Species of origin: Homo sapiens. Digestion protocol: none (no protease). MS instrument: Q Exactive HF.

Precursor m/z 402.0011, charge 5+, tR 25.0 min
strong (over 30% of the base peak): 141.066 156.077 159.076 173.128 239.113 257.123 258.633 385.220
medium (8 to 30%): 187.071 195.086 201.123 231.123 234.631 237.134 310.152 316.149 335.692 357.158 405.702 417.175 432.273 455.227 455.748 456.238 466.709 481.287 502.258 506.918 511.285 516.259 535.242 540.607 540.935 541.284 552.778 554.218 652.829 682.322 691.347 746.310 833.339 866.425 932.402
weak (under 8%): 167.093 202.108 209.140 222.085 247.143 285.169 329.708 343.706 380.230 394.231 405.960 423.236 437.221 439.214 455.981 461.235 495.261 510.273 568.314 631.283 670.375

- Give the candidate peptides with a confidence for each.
  GESITHALKHVSDDMKTH - 0.99

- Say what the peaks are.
  173.128: SI-28 internal
258.633: y4^2+
159.076: a2
156.077: y1
239.113: y2-18
385.220: y3
257.123: y2
316.149: y5^2+
540.607: y14^3+
187.071: b2
833.339: y7
506.918: y13^3+
691.347: y12^2+
535.242: y9^2+
201.123: SI internal
417.175: y7^2+
357.158: y9^3+
310.152: THA internal
516.259: y4
237.134: HV internal
466.709: y8^2+
932.402: y8
866.425: b16-18^2+
746.310: y6
209.140: HV-28 internal
423.236: ITHA internal
631.283: y5
461.235: y12^3+

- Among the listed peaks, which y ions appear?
  y1, y2, y3, y4, y5, y6, y7, y8, y9, y12, y13 and y14.

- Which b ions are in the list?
  b2.